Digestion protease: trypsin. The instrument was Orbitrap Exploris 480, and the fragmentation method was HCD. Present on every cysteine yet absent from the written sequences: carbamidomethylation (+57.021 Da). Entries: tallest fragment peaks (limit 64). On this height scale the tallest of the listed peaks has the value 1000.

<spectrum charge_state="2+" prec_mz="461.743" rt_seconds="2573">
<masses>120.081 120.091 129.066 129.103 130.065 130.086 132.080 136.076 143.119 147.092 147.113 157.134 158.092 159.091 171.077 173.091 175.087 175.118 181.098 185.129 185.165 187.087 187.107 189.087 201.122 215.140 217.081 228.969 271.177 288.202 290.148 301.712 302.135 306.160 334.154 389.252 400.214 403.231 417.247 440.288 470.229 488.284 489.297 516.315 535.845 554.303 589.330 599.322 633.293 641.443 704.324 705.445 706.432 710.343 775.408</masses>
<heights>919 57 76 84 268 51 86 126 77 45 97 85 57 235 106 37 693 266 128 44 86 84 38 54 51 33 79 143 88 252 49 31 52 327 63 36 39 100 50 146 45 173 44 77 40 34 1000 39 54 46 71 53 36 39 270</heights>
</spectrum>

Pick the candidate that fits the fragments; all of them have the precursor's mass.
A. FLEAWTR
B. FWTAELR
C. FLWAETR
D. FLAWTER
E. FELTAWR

B. Ion types: b and y; matched: 2 for A, 7 for B, 2 for C, 2 for D and 2 for E.

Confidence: 99%
Labelled peaks:
- immonium F, 120.081
- y1-NH3, 158.092
- immonium W, 159.091
- int(TA), 173.091
- y1, 175.118
- y2-NH3, 271.177
- y2, 288.202
- int(TAE), 302.135
- a2, 306.160
- b2, 334.154
- y3-NH3, 400.214
- y3, 417.247
- y4, 488.284
- y5, 589.330
- y6, 775.408